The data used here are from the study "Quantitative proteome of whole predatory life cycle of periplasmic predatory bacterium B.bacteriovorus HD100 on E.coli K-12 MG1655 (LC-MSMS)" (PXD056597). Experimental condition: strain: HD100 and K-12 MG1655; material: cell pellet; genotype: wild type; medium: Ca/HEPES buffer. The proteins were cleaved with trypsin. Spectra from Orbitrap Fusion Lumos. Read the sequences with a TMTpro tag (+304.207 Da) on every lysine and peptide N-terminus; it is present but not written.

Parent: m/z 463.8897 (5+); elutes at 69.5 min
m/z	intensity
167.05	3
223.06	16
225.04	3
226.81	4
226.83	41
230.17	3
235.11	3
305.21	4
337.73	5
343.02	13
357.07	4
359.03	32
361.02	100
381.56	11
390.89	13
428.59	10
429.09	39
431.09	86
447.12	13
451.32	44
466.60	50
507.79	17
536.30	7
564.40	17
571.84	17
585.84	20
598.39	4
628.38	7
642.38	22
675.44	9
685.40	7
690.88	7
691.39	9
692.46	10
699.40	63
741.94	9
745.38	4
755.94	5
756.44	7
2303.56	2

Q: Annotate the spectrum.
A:
tag ion 305.21
b(8)^3 390.89
b(9)^3 428.59
y(1) 451.32
b(10)^3 466.60
b(6)^2 507.79
b(7)^2 536.30
y(2) 564.40
b(8)^2 585.84
b(9)^2 642.38
y(3)-NH3 675.44
b(10)-NH3^2 690.88
b(10)-NH3^2 13C 691.39
y(3) 692.46
b(10)^2 699.40
b(11)^2 755.94
b(11)^2 13C 756.44

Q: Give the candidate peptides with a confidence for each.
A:
* RRPANDGVINLIQIK | near certain

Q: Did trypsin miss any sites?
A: The sequence shows 1: after R1.

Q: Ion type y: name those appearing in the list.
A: y1, y2 and y3.